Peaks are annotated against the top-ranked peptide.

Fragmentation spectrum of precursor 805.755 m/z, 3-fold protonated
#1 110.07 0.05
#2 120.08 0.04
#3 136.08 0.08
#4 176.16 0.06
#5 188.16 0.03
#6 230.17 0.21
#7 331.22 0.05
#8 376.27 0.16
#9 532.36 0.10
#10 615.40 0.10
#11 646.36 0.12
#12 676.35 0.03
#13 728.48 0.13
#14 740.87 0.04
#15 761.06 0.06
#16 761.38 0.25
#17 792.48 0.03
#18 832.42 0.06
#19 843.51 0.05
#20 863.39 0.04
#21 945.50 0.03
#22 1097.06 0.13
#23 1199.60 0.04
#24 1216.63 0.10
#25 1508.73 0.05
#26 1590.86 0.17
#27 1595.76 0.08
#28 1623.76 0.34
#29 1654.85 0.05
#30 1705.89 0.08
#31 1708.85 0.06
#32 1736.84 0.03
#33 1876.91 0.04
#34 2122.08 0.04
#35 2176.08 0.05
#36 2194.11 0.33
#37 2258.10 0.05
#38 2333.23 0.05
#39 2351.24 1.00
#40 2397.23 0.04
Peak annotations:
376.27: y1
532.36: y3
792.48: y5
1199.60: y8
1654.85: y12
331.22: b1
646.36: b4
761.38: b5
832.42: b6
945.50: b7
1216.63: b9
1508.73: b11
1623.76: b12
1736.84: b13
615.40: y4-CH4SO
728.48: y5-CH4SO
843.51: y6-CH4SO
1590.86: y12-CH4SO
1705.89: y13-CH4SO
1876.91: b15-CH4SO
1595.76: a12
1708.85: a13
136.08: immonium Y
230.17: cleaved tag
Plausible peptides:
1. [TMT6plex]-TSIDDALRDYEDLM[Oxidation]GVK[TMT6plex] - secure
PTMs: a TMT 6/10/11-plex tag on the N-terminus, oxidation on M14 and a TMT 6/10/11-plex tag on K17
Chemical formula: C98[13C]8H173N23[15N]2O36S
Calculated mass: 2414.2405 Da
Bond coverage: 11 of 16
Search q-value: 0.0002
Protein match: Lamin (NEMVEDRAFT_v1g170348, A7SGD1)
Protein positions: 362-378
Organism: Nematostella vectensis
Neutral mass: 2414.243 Da
Stretches of unproven order: S2-D4, R8-D9, Y10-E11, G15-V16

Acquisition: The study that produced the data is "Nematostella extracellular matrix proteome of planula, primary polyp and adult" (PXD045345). Organism of origin: Nematostella vectensis. Proteolytic enzyme: trypsin. Instrument = Q Exactive.